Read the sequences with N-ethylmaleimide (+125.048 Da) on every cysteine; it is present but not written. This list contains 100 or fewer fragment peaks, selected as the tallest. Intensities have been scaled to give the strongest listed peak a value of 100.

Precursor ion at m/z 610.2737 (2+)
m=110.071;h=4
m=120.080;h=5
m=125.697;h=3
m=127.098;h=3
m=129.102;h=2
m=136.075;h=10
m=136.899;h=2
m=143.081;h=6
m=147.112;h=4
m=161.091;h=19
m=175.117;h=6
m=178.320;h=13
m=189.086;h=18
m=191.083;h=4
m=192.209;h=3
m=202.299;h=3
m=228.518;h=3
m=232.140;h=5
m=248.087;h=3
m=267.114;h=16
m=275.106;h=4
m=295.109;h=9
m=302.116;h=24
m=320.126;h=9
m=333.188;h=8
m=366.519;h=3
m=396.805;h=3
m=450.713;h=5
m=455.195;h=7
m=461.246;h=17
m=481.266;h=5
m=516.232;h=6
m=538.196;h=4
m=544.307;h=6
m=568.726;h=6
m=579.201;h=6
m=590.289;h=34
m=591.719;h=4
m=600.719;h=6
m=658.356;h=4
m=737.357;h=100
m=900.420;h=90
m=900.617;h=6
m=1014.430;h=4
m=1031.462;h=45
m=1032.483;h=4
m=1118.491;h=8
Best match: TSMYFEQTGR
Probability: 0.99
PTMs: none
Elemental formula: C52H78N14O18S
Precursor error: -0.9 ppm
Backbone bonds with an ion: 9 of 9
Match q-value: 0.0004
Peak labels:
| m/z | ion |
|---|---|
| 737.357 | y6 |
| 900.420 | y7 |
| 1031.462 | y8 |
| 590.289 | y5 |
| 302.116 | b3-H2O |
| 161.091 | a2 |
| 189.086 | b2 |
| 461.246 | y4 |
| 267.114 | internal MY-CO |
| 136.075 | imm(Y) |
| 295.109 | internal MY |
| 320.126 | b3 |
| 333.188 | y3 |
| 1118.491 | y9 |
| 175.117 | y1 |
| 516.232 | y8++ |
| 232.140 | y2 |
| 450.713 | y7++ |
| 120.080 | imm(F) |
| 1014.430 | y8-NH3 |

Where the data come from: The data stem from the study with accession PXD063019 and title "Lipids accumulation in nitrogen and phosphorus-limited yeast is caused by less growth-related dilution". The study's record names Yarrowia lipolytica and Rhodotorula toruloides. Conditions of this sample: strain: IFO0880; material: cells; method: label-free data-dependent acquisition, Orbitrap Fusion Lumos. The protease here was trypsin. Which fragmentation method? HCD.